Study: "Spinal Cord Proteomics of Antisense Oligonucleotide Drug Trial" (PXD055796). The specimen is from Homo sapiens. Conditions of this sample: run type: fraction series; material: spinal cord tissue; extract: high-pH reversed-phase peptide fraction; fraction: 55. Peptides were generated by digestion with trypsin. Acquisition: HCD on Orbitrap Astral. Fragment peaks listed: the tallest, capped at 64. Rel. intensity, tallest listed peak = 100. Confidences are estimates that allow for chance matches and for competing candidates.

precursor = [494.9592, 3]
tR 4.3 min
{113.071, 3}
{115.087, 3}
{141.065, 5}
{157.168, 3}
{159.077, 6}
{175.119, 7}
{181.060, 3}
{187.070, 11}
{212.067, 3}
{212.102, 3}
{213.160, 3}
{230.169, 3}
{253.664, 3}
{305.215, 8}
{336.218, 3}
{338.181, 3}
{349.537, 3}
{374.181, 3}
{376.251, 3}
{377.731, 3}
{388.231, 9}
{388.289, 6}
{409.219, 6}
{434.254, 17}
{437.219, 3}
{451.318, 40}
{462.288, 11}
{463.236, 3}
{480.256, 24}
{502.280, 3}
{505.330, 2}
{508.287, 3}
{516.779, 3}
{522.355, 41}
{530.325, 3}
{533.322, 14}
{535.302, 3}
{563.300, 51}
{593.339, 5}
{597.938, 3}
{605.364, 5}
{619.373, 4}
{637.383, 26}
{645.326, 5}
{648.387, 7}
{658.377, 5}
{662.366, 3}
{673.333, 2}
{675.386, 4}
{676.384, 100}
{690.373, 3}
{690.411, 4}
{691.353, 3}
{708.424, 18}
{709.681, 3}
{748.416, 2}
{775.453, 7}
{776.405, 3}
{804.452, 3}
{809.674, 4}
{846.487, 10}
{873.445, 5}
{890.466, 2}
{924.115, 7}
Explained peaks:
- y1 +K[TMTpro], 451.32
- y2 +A, 522.36
- y3 +D, 637.38
- y4 +A, 708.42
- b1 +[TMTpro]-E, 434.25
- b2 +E, 563.30
- b3 +L, 676.38
- b4 +V, 775.45
- b5 +A, 846.49
- y2-NH3, 505.33
- y3-H2O, 619.37
- y4-H2O, 690.41
- b3-H2O, 658.38
- a2, 535.30
- a3, 648.39
- internal-AD-CO, 159.08
- internal-AD, 187.07
- internal-LV, 213.16
- cleaved tag, 305.22
Rank 1: [TMTpro]-EELVADAK[TMTpro], 0.99
Share of listed intensity explained: 64%
Bond coverage: 7 of 7
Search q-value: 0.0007
Protein's organism: Homo sapiens
Measured neutral mass: 1481.856 Da
Order not fixed by the main ion series: none